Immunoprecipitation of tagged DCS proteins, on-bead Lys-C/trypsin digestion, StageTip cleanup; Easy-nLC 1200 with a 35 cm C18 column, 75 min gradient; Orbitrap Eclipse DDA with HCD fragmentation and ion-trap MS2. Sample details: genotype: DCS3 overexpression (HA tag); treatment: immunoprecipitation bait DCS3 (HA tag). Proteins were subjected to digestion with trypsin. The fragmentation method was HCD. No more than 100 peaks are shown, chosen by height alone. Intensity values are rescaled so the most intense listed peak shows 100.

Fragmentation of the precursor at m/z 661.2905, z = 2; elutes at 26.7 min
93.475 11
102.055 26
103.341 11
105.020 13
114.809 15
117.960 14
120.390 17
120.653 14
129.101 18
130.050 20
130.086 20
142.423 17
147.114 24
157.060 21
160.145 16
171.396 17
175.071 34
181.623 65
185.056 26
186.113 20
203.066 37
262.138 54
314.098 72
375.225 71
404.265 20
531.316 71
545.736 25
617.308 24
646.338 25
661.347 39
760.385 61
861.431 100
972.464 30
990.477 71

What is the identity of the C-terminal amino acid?
K, that is, lysine.

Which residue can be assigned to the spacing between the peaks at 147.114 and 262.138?
Taking the difference yields 115.024, in agreement with aspartate (D), residue mass 115.027.

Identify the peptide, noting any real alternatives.
DSEETNDGVLDK
Confidence: almost certain

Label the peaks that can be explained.
147.114  y(1) +K
262.138  y(2) +D
375.225  y(3) +L
531.316  y(5) +GV
646.338  y(6) +D
760.385  y(7) +N
861.431  y(8) +T
990.477  y(9) +E
203.066  b(2) +DS
130.086  y(1)-NH3
972.464  y(9)-H2O
185.056  b(2)-H2O
314.098  b(3)-H2O
175.071  a(2)
102.055  imm. E

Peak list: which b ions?
b2.